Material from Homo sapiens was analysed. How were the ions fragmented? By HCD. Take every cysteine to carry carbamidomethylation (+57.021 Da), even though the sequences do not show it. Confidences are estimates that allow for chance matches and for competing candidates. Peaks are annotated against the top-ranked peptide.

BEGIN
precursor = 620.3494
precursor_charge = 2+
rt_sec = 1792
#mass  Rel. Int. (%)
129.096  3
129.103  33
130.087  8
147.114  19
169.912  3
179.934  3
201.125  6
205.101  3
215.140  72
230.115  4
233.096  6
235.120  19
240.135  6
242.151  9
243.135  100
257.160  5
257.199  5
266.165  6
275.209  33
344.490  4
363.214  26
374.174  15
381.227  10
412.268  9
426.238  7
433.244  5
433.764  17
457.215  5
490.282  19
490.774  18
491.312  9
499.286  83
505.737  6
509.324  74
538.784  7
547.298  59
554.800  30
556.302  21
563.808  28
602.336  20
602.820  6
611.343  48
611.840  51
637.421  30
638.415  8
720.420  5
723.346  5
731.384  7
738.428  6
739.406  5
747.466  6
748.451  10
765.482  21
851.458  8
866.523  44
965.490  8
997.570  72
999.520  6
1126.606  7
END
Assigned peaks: y1 +K = 147.11, y2 +K = 275.21, y3 +H = 412.27, y4 +P = 509.32, y5 +K = 637.42, y6 +Q = 765.48, y7 +T = 866.52, y7^2 = 433.76, y8 +M = 997.57, y8^2 = 499.29, y9 +E = 1126.61, y9^2 = 563.81, b2 +LE = 243.14, b3 +M = 374.17, b6 +TQK = 731.38, b8 +PH = 965.49, b9^2 +K = 547.30, y1-H2O = 129.10, y1-NH3 = 130.09, y2-H2O = 257.20, y4-H2O = 491.31, y6-NH3 = 748.45, y8-H2O^2 = 490.28, y8-NH3^2 = 490.77, y9-H2O^2 = 554.80, b4-H2O = 457.22, b9-NH3^2 = 538.78, a2 = 215.14, prec-H2O^2 = 611.34, prec-NH3^2 = 611.84, MT-CO internal = 205.10, TQ internal = 230.12, MT internal = 233.10, PH internal = 235.12, QK internal = 257.16, KPH internal = 363.21
Assignment: LEMTQKPHKK
Confidence in the match: 99%
Alternatives: none close
Mods: none; Chemical formula: C54H94N16O15S; Error: +3.0 ppm; Cleavages seen: 9 of 9; Protein: Branched-chain-amino-acid aminotransferase, mitochondrial (BCAT2, O15382); Protein positions: 39-48; Organism: Homo sapiens